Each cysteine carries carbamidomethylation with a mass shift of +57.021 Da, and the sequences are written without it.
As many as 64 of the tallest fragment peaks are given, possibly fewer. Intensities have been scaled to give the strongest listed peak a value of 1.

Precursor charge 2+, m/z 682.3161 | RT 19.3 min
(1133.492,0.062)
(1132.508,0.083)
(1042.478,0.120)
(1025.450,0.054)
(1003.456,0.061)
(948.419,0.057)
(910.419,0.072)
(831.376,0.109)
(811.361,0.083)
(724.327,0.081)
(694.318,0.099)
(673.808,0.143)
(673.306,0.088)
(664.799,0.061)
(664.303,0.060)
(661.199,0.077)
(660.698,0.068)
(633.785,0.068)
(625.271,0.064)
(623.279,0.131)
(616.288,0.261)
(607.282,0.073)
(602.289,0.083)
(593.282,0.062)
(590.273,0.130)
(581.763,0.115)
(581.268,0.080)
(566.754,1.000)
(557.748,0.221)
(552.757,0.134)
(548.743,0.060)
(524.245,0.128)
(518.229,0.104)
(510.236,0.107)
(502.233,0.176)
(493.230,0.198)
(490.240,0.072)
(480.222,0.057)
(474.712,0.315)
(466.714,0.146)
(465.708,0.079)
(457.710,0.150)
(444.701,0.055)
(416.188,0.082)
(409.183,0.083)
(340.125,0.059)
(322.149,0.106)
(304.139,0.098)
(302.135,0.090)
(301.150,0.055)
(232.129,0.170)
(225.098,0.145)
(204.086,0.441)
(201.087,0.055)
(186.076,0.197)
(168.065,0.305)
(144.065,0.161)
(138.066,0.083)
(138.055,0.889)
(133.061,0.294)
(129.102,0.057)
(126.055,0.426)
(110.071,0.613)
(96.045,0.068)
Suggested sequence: PSHSVDAHTAEVN [99%]
Modified residues: none; Chemical formula: C56H86N18O22; Precursor mass error: +0.9 ppm; Taxon: Homo sapiens; Neutral mass: 1362.618 Da; Order taken from the database: V5-D6
Fragment ions:
110.071 → immonium H
133.061 → y1
201.087 → internal AE
225.098 → internal SH
232.129 → y2
302.135 → internal SVD
304.139 → b3-H2O
322.149 → b3
409.183 → b4
416.188 → b8^2+
457.710 → b9-H2O^2+
466.714 → b9^2+
490.240 → b5-H2O
493.230 → b10-H2O^2+
502.233 → b10^2+
557.748 → b11-H2O^2+
566.754 → b11^2+
581.268 → y11-H2O^2+
581.763 → y11-NH3^2+
590.273 → y11^2+
607.282 → b12-H2O^2+
616.288 → b12^2+
623.279 → b6
625.271 → y12-NH3^2+
633.785 → y12^2+
673.306 → p-H2O^2+
673.808 → p-NH3^2+
694.318 → b7
724.327 → y7-NH3
831.376 → b8
1003.456 → b10
1025.450 → y10-NH3
1042.478 → y10
1132.508 → b11

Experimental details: Taxon: Homo sapiens. Sample details: material: serum antibodies; clinical group: pemphigus; extract: desmoglein affinity-purified (bound) fraction; method: LC-MS/MS, Q Exactive Plus. Peptides were fragmented with HCD.